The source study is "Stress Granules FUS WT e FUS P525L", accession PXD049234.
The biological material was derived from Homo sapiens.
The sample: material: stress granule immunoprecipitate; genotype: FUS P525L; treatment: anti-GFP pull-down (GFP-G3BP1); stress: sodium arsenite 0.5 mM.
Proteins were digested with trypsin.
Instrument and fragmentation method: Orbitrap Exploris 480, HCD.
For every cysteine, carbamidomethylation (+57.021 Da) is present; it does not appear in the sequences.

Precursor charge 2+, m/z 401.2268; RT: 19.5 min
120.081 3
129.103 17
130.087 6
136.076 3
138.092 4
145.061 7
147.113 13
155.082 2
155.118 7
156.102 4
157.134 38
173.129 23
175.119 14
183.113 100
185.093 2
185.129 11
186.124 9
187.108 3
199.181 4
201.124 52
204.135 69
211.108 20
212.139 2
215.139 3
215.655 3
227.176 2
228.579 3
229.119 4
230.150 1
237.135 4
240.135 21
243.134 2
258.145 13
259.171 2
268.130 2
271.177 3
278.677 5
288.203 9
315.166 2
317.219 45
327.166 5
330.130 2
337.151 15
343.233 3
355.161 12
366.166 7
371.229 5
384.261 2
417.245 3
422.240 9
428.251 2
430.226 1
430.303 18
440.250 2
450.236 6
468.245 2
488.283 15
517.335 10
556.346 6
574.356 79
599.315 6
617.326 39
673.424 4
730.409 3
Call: ALEAELR
Posterior probability: 70%
Next best: ALEAEIR (prob. 30%)
What each peak is (best match): 175.119 y(1); 288.203 y(2); 417.245 y(3); 488.283 y(4); 617.326 y(5); 730.409 y(6); 185.129 b(2); 271.177 y(2)-NH3; 599.315 y(5)-H2O; 157.134 a(2)